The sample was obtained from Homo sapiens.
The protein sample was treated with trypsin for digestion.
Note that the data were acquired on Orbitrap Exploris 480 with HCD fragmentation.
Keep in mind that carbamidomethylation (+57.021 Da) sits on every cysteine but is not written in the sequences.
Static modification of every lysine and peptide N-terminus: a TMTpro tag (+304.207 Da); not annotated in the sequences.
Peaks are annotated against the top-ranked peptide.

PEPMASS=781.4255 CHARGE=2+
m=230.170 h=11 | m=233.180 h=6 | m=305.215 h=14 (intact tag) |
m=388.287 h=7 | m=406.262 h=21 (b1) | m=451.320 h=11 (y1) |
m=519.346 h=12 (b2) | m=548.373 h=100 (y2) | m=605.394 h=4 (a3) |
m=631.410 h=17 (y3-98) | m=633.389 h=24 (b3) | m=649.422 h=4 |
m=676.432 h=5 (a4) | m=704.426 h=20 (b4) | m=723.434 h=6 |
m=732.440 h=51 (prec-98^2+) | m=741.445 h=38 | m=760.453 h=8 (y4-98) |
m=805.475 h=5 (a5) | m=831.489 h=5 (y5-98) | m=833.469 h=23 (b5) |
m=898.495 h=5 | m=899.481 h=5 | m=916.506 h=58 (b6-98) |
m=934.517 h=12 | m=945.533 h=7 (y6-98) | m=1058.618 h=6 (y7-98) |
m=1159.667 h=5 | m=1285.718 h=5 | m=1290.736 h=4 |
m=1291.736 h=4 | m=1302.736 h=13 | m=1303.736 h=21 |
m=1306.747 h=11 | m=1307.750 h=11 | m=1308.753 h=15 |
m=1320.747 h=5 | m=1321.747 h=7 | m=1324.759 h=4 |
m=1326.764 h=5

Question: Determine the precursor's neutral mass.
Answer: 1560.836 Da, found by subtracting 1.00728 from the m/z and multiplying the difference by 2.

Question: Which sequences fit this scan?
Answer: TLNAET[+79.9663]PK
P(correct): 0.99

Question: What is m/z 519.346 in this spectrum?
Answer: The peak at m/z 519.346 is assigned to b2, which represents the first 2 residues (TL), charge 1+.